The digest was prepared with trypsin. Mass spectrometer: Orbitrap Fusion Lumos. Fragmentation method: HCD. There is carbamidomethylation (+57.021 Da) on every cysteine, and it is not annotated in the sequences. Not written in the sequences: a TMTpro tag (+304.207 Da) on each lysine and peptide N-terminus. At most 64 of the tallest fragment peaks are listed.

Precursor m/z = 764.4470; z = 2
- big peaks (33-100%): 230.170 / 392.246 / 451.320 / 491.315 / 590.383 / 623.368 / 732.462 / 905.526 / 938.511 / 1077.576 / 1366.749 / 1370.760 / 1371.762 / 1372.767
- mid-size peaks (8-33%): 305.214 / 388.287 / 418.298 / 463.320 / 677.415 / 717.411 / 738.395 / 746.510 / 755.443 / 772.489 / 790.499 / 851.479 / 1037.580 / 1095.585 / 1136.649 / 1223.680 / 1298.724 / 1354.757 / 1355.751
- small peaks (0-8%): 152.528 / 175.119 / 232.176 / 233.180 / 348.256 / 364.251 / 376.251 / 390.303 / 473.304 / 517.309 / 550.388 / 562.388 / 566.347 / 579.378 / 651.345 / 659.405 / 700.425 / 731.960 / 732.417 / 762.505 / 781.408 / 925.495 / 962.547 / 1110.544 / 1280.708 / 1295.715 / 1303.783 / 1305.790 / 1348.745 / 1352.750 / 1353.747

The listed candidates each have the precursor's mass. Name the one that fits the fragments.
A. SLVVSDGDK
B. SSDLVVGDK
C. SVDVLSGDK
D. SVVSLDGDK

Answer: D

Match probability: 99%
Assignments: 451.320 = y1 | 566.347 = y2 | 623.368 = y3 | 738.395 = y4 | 851.479 = y5 | 938.511 = y6 | 1037.580 = y7 | 1136.649 = y8 | 392.246 = b1 | 491.315 = b2 | 590.383 = b3 | 677.415 = b4 | 790.499 = b5 | 905.526 = b6 | 962.547 = b7 | 1077.576 = b8 | 473.304 = b2-H2O | 659.405 = b4-H2O | 772.489 = b5-H2O | 364.251 = a1 | 463.320 = a2 | 562.388 = a3 | 762.505 = a5 | 755.443 = precursor-H2O++ | 305.214 = whole tag